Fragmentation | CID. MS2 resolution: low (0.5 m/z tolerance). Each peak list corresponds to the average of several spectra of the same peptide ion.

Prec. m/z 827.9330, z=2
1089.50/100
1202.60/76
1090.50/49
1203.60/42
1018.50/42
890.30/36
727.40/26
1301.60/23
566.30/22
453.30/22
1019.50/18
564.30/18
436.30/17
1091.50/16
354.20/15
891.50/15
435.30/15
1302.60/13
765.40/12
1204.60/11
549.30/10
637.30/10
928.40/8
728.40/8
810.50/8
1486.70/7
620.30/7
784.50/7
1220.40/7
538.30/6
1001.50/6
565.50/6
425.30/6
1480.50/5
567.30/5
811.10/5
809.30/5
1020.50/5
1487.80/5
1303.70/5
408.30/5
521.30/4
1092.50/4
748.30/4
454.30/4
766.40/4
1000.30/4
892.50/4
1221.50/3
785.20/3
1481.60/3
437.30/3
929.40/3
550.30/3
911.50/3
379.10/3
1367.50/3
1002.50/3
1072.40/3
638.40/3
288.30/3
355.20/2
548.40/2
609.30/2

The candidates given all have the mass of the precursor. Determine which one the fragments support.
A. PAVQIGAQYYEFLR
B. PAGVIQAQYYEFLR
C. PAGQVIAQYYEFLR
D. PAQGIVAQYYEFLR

Option C. Matched ions (b and y): 16 for A, 17 for B, 20 for C and 18 for D.

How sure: 0.99
Annotation:
y2: 288.30
b4: 354.20
b4 M+1: 355.20
a5: 425.30
y3 or b5-H2O: 435.30
b5-NH3: 436.30
b5-NH3 M+1: 437.30
b5: 453.30
b5 M+1: 454.30
a6: 538.30
b6-H2O: 548.40
b6-NH3: 549.30
b6-NH3 M+1: 550.30
y4: 564.30
b6: 566.30
b6 M+1: 567.30
a7: 609.30
b7-NH3: 620.30
b7: 637.30
b7 M+1: 638.40
y5: 727.40
y5 M+1: 728.40
b8-NH3: 748.30
b8: 765.40
b8 M+1: 766.40
y6: 890.30
b9-NH3: 911.50
b9: 928.40
b9 M+1: 929.40
y7-NH3: 1001.50
y7-NH3 M+1: 1002.50
y7: 1018.50
y7 M+1: 1019.50
y8-NH3: 1072.40
y8: 1089.50
y8 M+1: 1090.50
y9: 1202.60
y9 M+1: 1203.60
y10: 1301.60
y10 M+1: 1302.60
b12: 1367.50
y12: 1486.70
y12 M+1: 1487.80